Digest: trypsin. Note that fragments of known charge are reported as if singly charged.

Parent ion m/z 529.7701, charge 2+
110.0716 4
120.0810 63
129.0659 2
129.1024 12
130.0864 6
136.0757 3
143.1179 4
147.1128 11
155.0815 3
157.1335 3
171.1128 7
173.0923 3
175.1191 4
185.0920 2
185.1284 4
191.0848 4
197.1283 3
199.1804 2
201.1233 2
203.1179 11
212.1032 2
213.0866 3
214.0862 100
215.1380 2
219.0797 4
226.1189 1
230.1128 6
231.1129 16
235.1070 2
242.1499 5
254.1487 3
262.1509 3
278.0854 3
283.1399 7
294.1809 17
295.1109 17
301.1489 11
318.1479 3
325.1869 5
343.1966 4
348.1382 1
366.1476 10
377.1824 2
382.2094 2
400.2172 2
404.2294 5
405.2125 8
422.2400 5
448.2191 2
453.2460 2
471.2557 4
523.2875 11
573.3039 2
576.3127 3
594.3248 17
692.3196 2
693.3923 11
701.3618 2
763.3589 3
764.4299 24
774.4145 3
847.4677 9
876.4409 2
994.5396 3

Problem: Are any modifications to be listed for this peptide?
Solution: Yes (oxidation on M2).

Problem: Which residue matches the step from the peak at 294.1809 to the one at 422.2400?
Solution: The residue mass of glutamine (Q) is 128.0586, which matches the gap of 128.0591.

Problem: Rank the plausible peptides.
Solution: FM[Oxidation]AVATQFK
ID confidence: firm, 99%
Alternatives: none found

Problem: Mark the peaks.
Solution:
- imm. F, 120.0810
- y1-H2O, 129.1024
- y1-NH3, 130.0864
- AV-CO internal, 143.1179
- y1, 147.1128
- AT-H2O internal, 155.0815
- AV internal, 171.1128
- AT internal, 173.0923
- M[Oxidation]A-CO internal, 191.0848
- TQ-H2O internal, 212.1032
- M[Oxidation]A internal, 219.0797
- TQ internal, 230.1128
- b2-CH4SO, 231.1129
- AVA internal, 242.1499
- y4 2+, 262.1509
- ATQ-H2O internal, 283.1399
- y2, 294.1809
- b2, 295.1109
- ATQ internal, 301.1489
- M[Oxidation]AV internal, 318.1479
- AVAT internal, 343.1966
- b3-H2O, 348.1382
- b3, 366.1476
- TQF internal, 377.1824
- VATQ internal, 400.2172
- y3-H2O, 404.2294
- y3-NH3, 405.2125
- y3, 422.2400
- ATQF internal, 448.2191
- y4, 523.2875
- b6-CH4SO, 573.3039
- y5-H2O, 576.3127
- y5, 594.3248
- y6, 693.3923
- b7-CH4SO, 701.3618
- y7, 764.4299
- y8-CH4SO, 847.4677

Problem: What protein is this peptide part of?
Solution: SFRICE_000926 (SFRICE_000926, A0A2H1W1S7, Spodoptera frugiperda), residues 80 to 88 (other genes whose proteins hold it: 1).

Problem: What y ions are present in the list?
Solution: y1, y2, y3, y4, y5, y6 and y7.

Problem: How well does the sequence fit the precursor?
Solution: m/z calculated: 529.7706. Resulting error: -0.9 ppm.